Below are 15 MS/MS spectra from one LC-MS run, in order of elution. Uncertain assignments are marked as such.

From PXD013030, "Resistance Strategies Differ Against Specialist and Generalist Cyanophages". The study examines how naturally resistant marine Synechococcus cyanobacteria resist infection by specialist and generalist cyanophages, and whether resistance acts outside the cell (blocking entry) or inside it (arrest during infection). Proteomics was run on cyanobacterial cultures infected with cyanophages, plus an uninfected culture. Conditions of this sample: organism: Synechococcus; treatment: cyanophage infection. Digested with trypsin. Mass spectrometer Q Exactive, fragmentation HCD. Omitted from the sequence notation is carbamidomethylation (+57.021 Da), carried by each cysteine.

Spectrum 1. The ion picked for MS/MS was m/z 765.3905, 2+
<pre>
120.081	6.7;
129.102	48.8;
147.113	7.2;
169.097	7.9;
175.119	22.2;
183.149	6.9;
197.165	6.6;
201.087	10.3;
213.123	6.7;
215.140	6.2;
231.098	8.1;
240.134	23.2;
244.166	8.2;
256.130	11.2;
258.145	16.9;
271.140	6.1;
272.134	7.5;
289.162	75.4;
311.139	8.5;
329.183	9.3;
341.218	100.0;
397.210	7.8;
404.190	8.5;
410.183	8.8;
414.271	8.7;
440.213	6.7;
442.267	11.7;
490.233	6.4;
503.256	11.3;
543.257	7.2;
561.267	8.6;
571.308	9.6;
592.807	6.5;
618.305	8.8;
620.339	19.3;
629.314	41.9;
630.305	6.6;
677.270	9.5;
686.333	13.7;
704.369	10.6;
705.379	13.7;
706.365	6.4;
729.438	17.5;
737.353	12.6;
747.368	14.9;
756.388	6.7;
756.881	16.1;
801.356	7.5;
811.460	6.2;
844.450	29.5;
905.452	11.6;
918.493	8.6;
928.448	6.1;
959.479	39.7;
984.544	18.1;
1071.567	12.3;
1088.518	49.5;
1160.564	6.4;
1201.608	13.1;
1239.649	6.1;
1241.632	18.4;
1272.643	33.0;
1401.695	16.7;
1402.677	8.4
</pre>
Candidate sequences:
#1 KEAIEN(+0.98)DLIVDNR (confidence 75%)
#2 KEALEN(+0.98)DLIVDNR (confidence 15%)
What each peak is (top candidate): 175.119 [y1], 201.087 [internal EA], 240.134 [b2-H2O], 258.145 [b2], 272.134 [y2-NH3], 289.162 [y2], 329.183 [b3], 404.190 [y3], 414.271 [a4], 442.267 [b4], 503.256 [y4], 571.308 [b5], 686.333 [b6], 756.388 [precursor-H2O++], 756.881 [precursor-NH3++], 801.356 [b7], 844.450 [y7], 959.479 [y8], 1088.518 [y9], 1201.608 [y10], 1241.632 [b11], 1272.643 [y11], 1401.695 [y12]

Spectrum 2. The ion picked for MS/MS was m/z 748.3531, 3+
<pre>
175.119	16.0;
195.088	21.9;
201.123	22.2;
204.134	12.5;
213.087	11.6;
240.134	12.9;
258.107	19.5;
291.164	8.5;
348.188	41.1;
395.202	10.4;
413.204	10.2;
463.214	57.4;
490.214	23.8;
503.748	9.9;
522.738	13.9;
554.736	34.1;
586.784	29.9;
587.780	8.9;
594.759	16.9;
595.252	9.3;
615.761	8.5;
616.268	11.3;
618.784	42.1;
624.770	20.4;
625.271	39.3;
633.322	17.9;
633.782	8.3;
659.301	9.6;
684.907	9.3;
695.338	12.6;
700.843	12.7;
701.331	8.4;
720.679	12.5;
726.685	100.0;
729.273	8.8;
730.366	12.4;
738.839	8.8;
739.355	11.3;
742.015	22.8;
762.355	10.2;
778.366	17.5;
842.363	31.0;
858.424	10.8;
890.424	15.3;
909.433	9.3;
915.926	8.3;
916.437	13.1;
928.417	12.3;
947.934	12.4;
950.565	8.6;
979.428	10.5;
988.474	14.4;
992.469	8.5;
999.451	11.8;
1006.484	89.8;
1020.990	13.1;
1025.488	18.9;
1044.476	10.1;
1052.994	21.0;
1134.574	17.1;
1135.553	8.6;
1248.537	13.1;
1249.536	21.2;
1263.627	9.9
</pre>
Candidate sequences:
#1 HGM(+15.99)NCLLHEKPFEGIN(+0.98)GSGK isolated at M+1 (confidence 90%)
PTMs: oxidation on M3 and deamidation on N16 | Explained intensity: 60% | Order taken from the database: M3-L6, G14-I15, G19-K20
What each peak is: 195.088 [b2], 204.134 [y2], 291.164 [y3], 348.188 [y4], 395.202 [internal HEK], 463.214 [y5], 490.214 [b8++], 503.748 [y10++], 554.736 [b9++], 618.784 [b10++], 633.322 [y7], 659.301 [internal PFEGIN(+0.98)], 700.843 [y13++], 726.685 [precursor-CH4SO+++], 729.273 [b6], 742.015 [precursor-H2O+++], 762.355 [y8], 778.366 [b7-CH4SO], 842.363 [b7], 890.424 [b15++], 909.433 [y9], 947.934 [b16++], 979.428 [b8], 988.474 [y10-H2O], 1006.484 [y10], 1020.990 [y19-CH4SO++], 1044.476 [y19-NH3++], 1052.994 [y19++], 1134.574 [y11], 1263.627 [y12]

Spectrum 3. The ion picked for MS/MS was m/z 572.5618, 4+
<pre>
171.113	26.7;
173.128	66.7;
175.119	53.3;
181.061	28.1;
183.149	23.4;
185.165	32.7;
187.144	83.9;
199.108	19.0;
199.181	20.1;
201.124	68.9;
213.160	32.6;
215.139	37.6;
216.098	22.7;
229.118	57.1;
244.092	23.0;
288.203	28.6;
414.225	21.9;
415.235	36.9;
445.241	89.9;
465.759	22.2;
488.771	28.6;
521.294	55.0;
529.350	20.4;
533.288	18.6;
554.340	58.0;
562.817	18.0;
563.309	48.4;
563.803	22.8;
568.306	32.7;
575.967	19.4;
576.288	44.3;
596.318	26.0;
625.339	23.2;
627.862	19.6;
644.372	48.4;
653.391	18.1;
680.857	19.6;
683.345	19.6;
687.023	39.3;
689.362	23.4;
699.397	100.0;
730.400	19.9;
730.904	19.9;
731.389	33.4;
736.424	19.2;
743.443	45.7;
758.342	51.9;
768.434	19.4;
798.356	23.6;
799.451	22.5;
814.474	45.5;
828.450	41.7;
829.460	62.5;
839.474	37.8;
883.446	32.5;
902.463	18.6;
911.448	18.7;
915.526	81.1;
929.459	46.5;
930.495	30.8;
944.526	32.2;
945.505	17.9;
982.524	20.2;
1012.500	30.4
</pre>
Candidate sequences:
#1 KVVAYHEVGHAIVGHLMPGGSK isolated at M+1 (confidence 99%)
PTMs: none | Explained intensity: 17% | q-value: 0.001 | Order taken from the database: K1-V2, V3-Y5, H6-E7, G9-A11, P18-K22
What each peak is: 414.225 [b7++], 445.241 [y5], 533.288 [b15+++], 575.967 [y17+++], 576.288 [y6], 596.318 [b11++], 680.857 [y14++], 687.023 [y20+++], 689.362 [y7], 730.400 [y15++], 730.904 [b14++], 883.446 [y9], 982.524 [y10]

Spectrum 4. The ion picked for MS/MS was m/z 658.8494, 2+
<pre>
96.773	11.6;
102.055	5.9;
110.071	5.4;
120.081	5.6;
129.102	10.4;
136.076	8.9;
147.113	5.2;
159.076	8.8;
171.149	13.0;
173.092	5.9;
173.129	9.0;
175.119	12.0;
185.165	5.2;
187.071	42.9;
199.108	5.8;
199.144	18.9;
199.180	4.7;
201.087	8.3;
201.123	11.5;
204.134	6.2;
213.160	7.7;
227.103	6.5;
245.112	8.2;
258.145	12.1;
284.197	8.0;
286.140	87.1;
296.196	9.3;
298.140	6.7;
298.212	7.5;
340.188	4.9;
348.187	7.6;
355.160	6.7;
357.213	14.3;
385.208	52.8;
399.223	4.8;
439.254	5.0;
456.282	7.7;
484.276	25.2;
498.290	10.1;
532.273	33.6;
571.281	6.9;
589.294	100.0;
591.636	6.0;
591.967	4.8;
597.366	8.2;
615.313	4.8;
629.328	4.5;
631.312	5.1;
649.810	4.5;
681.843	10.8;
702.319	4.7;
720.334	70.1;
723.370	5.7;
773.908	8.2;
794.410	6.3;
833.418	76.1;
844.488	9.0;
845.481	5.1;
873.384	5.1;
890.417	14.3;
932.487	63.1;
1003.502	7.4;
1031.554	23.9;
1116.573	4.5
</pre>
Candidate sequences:
#1 GEVVVIMGPSGSGK (confidence 90%)
#2 GEVVVMLGPSGSGK (confidence 5%)
PTMs: none | Explained intensity: 73% | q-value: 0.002 | Order taken from the database: G1-E2, P9-S10, G11-S12
What each peak is (top candidate): 102.055 [imm(E)], 129.102 [y1-H2O], 147.113 [y1], 159.076 [a2], 171.149 [internal VV-CO], 185.165 [internal VI-CO], 187.071 [b2], 199.144 [internal VV], 204.134 [y2], 213.160 [internal VI], 258.145 [a3], 286.140 [b3], 298.212 [internal VVV], 348.187 [y4], 357.213 [a4], 385.208 [b4], 456.282 [a5], 484.276 [b5], 532.273 [y6], 571.281 [y7-H2O], 589.294 [y7], 597.366 [b6], 702.319 [y8-H2O], 720.334 [y8], 833.418 [y9], 932.487 [y10], 1031.554 [y11]

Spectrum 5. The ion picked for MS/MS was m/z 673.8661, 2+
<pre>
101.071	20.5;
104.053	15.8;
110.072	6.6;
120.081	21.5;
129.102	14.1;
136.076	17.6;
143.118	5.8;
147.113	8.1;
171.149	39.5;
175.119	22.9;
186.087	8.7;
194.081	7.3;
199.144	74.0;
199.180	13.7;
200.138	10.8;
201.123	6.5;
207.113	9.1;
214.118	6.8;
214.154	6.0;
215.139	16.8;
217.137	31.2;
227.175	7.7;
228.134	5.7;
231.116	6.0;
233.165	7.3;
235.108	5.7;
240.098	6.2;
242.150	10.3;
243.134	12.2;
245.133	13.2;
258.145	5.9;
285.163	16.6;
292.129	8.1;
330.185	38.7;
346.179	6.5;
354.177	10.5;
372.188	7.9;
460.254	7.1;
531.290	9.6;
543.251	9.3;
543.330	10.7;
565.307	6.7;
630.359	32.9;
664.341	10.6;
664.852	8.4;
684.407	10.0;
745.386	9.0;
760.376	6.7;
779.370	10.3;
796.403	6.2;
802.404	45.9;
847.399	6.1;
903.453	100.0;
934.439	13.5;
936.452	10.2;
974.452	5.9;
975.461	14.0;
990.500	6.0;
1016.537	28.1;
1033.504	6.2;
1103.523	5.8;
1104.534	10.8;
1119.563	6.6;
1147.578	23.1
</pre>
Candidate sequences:
#1 VVMITGDSPVTAR isolated at M+1 (confidence 99%)
PTMs: none | Explained intensity: 56% | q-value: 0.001 | Order taken from the database: P9-A12
What each peak is: 104.053 [imm(M)], 171.149 [a2], 175.119 [y1], 199.144 [b2], 201.123 [internal VT], 215.139 [internal IT], 217.137 [internal MI-CO], 231.116 [internal VM], 245.133 [internal MI], 330.185 [b3], 346.179 [internal MIT], 543.330 [y5], 630.359 [y6], 664.852 [precursor-NH3++], 745.386 [y7], 802.404 [y8], 903.453 [y9], 1016.537 [y10], 1147.578 [y11]

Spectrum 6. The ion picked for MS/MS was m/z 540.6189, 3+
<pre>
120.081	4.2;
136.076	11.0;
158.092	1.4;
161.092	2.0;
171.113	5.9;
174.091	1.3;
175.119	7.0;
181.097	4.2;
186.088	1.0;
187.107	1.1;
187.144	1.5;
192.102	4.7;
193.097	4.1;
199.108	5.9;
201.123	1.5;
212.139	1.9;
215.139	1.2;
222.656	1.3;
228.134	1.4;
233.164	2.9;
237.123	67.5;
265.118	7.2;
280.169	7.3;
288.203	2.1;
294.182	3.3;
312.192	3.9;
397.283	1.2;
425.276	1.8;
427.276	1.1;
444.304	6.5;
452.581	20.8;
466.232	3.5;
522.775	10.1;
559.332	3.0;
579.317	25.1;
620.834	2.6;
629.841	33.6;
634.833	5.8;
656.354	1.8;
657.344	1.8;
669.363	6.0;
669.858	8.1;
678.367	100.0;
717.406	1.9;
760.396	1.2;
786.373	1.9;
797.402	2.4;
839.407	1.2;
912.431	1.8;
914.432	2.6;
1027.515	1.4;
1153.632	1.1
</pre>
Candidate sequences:
#1 NLRSGEEFLGRWR (confidence 25%)
#2 SYARLADHLMVDAR isolated at M+2 (confidence 10%)
What each peak is (top candidate): 120.081 [imm(F)], 158.092 [y1-NH3], 175.119 [y1], 228.134 [b2], 657.344 [b6], 786.373 [b7]

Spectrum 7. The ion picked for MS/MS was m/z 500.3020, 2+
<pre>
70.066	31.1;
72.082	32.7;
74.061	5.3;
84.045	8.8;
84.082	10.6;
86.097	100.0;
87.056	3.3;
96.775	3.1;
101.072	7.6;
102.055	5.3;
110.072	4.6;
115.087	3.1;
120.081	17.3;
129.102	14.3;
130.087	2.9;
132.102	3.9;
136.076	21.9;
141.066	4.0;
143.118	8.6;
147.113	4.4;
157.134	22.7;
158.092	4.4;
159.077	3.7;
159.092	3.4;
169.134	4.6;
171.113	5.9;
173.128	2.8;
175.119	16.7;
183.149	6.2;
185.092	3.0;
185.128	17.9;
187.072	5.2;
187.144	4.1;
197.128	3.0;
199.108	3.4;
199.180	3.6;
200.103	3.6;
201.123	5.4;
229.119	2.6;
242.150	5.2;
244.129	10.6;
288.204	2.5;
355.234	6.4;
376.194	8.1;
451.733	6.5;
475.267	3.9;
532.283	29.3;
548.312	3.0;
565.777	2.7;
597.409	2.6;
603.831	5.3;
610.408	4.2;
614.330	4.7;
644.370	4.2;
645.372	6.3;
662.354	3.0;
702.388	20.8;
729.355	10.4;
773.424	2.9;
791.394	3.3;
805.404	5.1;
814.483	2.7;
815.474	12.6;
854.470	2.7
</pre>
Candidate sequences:
#1 ALLGIGVGSGR (confidence 99%)
PTMs: none | Explained intensity: 53% | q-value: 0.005 | Order taken from the database: A1-L2, G8-G10
What each peak is: 72.082 [imm(V)], 86.097 [imm(L/I)], 143.118 [internal LG-CO], 157.134 [a2], 158.092 [y1-NH3], 171.113 [internal LG], 175.119 [y1], 185.128 [b2], 244.129 [internal VGS], 355.234 [b4], 376.194 [y4], 475.267 [y5], 532.283 [y6], 645.372 [y7], 702.388 [y8], 815.474 [y9]

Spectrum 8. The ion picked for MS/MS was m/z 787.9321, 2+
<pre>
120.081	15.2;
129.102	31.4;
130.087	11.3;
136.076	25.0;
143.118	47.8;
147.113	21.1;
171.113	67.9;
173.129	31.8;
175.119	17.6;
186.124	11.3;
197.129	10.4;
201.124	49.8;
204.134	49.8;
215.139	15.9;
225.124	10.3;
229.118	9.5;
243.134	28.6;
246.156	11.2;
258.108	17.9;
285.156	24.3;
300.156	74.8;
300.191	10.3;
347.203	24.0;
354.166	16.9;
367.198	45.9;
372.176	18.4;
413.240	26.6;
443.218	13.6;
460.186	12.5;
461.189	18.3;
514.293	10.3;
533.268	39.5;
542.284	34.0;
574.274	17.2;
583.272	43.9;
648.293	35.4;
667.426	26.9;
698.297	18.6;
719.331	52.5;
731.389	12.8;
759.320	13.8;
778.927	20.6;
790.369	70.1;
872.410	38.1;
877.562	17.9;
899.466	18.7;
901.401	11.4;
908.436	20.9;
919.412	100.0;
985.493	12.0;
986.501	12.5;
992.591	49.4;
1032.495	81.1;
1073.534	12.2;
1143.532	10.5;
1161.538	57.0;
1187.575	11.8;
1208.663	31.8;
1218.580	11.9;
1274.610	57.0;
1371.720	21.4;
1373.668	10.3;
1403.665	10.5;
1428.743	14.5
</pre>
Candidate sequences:
#1 LGNLLRPLN(+0.98)SEYGK (confidence 99%)
PTMs: deamidation on N9 | Explained intensity: 35% | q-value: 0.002 | Order taken from the database: L4-R6, P7-L8, S10-E11
What each peak is: 129.102 [y1-H2O], 130.087 [y1-NH3], 136.076 [imm(Y)], 143.118 [a2], 147.113 [y1], 171.113 [b2], 186.124 [y2-H2O], 204.134 [y2], 285.156 [b3], 367.198 [y3], 583.272 [y5], 667.426 [b6], 698.297 [y6], 731.389 [y13++], 778.927 [precursor-H2O++], 877.562 [b8], 908.436 [y8], 992.591 [b9], 1208.663 [b11], 1371.720 [b12], 1428.743 [b13]

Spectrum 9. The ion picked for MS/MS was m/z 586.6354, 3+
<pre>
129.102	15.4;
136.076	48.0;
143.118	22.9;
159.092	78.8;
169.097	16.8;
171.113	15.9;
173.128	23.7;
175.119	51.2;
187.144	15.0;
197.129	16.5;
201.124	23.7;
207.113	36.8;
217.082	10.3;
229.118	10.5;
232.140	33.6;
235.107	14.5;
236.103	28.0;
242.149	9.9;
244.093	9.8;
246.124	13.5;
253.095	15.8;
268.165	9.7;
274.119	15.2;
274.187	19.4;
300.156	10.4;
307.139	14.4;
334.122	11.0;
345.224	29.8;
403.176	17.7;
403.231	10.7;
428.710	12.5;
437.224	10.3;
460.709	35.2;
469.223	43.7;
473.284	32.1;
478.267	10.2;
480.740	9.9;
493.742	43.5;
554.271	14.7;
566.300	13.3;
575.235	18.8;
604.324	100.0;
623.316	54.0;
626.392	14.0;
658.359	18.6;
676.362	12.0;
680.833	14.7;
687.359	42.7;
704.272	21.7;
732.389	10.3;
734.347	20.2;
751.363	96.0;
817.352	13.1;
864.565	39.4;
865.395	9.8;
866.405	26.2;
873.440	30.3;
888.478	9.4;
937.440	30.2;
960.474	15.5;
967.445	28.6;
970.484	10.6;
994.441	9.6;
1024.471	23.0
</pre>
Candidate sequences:
#1 QLLSTYLGEQGYEVR isolated at M+2 (confidence 95%)
PTMs: none | Explained intensity: 22% | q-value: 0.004 | Order taken from the database: Q1-L2, L3-L7, G8-Q10, G11-Y12
What each peak is: 136.076 [imm(Y)], 175.119 [y1], 242.149 [b2], 274.187 [y2], 300.156 [internal LGE], 403.231 [y3], 460.709 [y8-NH3++], 469.223 [y8++], 623.316 [y5], 734.347 [y6-NH3], 937.440 [y8]

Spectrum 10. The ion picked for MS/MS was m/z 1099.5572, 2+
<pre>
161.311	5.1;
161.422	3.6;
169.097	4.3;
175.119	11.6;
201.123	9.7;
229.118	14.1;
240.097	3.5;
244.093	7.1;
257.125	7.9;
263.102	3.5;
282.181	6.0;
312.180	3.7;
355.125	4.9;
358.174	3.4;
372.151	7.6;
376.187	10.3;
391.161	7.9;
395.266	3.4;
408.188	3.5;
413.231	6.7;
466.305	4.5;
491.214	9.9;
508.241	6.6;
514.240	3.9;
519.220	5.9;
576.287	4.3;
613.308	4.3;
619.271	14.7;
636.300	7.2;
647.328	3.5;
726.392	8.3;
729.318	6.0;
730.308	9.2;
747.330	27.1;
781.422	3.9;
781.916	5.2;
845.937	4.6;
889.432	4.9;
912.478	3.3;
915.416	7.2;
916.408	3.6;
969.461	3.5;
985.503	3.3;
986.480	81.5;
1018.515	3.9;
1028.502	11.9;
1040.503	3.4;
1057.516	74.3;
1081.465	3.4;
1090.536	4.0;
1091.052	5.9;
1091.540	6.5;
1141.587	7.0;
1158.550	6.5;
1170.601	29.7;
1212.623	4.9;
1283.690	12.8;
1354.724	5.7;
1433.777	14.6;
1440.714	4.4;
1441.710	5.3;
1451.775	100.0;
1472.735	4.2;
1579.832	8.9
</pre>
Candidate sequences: unknown

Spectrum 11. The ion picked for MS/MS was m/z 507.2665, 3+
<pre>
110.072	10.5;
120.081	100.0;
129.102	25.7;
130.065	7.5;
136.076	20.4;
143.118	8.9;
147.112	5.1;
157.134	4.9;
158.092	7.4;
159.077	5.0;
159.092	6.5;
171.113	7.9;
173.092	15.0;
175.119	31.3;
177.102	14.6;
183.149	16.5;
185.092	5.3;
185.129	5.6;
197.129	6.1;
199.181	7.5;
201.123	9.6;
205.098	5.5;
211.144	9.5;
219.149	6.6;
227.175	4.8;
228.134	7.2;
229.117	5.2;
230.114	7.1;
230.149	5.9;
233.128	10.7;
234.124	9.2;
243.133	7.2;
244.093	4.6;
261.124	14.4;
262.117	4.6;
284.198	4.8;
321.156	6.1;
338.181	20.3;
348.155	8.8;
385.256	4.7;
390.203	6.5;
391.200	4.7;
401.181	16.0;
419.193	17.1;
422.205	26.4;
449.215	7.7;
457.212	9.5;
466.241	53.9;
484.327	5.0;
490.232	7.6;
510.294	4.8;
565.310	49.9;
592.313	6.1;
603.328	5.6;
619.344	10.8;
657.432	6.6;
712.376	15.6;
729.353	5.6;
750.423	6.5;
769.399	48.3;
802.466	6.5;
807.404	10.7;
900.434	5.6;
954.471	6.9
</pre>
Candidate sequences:
#1 TKLEFMGFVQYR isolated at M+1 (confidence 98%)
PTMs: none | Explained intensity: 55% | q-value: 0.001 | Order taken from the database: T1-K2, L3-F5
What each peak is: 120.081 [imm(F)], 136.076 [imm(Y)], 158.092 [y1-NH3], 175.119 [y1], 177.102 [internal GF-CO], 205.098 [internal GF], 228.134 [internal VQ], 230.149 [b2], 243.133 [internal LE], 321.156 [y2-NH3], 338.181 [y2], 390.203 [internal LEF], 391.200 [internal VQY], 449.215 [y3-NH3], 466.241 [y3], 565.310 [y4], 619.344 [b5], 712.376 [y5], 769.399 [y6], 807.404 [b7], 900.434 [y7], 954.471 [b8]

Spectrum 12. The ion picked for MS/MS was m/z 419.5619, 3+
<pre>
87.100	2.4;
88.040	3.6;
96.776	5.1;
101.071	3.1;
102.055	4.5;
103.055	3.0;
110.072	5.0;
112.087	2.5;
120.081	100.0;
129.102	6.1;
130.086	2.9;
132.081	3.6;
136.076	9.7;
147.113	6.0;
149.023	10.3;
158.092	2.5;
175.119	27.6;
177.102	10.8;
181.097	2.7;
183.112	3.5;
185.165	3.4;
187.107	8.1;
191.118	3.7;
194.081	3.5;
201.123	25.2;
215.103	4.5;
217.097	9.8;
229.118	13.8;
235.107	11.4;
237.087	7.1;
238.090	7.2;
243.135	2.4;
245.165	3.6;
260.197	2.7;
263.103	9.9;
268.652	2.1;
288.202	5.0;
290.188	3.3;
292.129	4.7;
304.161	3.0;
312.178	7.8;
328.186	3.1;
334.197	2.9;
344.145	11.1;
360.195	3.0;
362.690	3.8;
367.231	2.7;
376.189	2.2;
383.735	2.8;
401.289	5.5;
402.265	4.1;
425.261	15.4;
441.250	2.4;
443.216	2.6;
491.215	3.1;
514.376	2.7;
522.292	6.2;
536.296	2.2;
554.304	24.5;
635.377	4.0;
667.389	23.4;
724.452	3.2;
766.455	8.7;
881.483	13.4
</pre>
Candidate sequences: unassigned

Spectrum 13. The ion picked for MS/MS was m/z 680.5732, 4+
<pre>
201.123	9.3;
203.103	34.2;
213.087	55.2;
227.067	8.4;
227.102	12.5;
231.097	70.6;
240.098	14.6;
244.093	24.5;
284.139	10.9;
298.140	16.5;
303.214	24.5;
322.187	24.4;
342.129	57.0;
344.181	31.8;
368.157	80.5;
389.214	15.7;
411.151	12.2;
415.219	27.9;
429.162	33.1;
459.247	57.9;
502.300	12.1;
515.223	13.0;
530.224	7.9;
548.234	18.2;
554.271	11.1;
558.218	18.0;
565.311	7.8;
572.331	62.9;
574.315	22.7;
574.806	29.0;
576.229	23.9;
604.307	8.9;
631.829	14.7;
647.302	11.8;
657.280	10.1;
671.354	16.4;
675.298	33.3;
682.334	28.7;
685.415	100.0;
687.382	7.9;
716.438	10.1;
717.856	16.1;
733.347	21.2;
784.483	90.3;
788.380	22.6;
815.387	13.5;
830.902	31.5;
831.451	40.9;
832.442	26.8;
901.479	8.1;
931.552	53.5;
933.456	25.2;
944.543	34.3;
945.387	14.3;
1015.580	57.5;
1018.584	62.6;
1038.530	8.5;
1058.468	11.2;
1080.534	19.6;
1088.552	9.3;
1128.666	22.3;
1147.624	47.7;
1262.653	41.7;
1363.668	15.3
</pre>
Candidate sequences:
#1 DEMFAHTNIPEAPWFTVEAN(+0.98)DKR (confidence 80%)
What each peak is: 227.067 [b2-H2O], 303.214 [y2], 530.224 [b9++], 554.271 [y14+++], 604.307 [y5], 682.334 [y11++], 717.856 [y12++], 733.347 [y6], 815.387 [y7-NH3], 830.902 [y14++], 933.456 [y8], 1058.468 [b18++], 1080.534 [y9], 1363.668 [y11]

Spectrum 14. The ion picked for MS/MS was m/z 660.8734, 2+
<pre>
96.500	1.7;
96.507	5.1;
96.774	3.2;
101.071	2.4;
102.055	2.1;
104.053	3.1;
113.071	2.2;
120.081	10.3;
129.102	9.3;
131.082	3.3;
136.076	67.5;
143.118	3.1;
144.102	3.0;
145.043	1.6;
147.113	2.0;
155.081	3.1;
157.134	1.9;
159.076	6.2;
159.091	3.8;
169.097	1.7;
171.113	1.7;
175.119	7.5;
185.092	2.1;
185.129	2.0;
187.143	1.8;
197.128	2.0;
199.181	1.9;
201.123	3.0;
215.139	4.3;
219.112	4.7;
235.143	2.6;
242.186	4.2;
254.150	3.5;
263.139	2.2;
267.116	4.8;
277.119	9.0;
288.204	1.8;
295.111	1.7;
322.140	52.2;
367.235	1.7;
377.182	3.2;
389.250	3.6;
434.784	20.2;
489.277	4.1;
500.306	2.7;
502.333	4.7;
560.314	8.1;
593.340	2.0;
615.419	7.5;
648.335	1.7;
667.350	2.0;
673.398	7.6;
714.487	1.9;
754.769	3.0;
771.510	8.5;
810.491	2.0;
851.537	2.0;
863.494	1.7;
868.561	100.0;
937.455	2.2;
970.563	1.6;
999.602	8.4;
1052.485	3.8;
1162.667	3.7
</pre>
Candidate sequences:
#1 SAYMPGVLLTVR(+14.02) (confidence 45%)
What each peak is: 104.053 [imm(M)], 131.082 [a2], 136.076 [imm(Y)], 155.081 [internal PG], 159.076 [b2], 187.143 [internal LT-CO], 197.128 [internal LT-H2O], 201.123 [internal TV], 215.139 [internal LT], 254.150 [internal PGV], 267.116 [internal YM-CO], 288.204 [y2], 295.111 [internal YM], 322.140 [b3], 367.235 [internal PGVL], 389.250 [y3], 434.784 [y8++], 500.306 [y9++], 502.333 [y4], 615.419 [y5], 714.487 [y6], 771.510 [y7], 851.537 [y8-NH3], 868.561 [y8], 999.602 [y9], 1162.667 [y10]

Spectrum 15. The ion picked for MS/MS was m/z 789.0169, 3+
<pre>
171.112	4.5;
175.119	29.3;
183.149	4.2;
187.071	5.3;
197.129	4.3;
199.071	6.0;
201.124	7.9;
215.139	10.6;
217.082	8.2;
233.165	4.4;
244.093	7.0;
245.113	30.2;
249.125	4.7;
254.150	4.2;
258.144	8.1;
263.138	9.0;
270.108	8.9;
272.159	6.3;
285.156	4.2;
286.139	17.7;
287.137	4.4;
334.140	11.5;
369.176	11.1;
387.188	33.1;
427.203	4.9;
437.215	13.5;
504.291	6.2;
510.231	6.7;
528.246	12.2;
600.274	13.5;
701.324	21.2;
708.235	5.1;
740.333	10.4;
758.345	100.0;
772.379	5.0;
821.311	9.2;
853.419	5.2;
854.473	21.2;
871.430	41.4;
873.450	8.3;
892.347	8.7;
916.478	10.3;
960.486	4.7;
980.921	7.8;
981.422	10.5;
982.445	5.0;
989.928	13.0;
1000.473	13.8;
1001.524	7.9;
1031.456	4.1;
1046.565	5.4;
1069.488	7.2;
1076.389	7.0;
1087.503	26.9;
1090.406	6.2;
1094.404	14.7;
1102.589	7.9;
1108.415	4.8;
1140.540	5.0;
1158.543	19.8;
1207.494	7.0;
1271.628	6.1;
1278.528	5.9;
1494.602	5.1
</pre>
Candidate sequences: unidentified